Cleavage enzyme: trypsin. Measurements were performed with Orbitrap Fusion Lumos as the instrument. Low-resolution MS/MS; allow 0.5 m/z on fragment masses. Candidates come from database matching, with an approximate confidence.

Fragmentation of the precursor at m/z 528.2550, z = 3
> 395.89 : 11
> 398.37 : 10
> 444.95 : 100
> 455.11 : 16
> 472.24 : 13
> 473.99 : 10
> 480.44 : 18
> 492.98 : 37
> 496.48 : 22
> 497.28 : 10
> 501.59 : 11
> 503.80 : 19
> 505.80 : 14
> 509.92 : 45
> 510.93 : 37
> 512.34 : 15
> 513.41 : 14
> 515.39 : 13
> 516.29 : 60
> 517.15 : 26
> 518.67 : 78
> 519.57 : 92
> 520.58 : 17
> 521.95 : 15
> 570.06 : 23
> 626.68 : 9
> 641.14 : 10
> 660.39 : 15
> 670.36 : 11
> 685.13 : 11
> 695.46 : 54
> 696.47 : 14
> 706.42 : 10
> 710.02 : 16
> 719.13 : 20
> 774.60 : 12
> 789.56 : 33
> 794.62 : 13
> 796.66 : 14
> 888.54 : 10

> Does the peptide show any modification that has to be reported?
No modification to report.

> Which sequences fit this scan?
1) RPGDYAEVYSNPSK (0.99)

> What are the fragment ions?
444.95 b8 2+
570.06 b10 2+
660.39 b6
695.46 y6
696.47 y6 13C
719.13 b13 2+
789.56 b7
794.62 y7
888.54 b8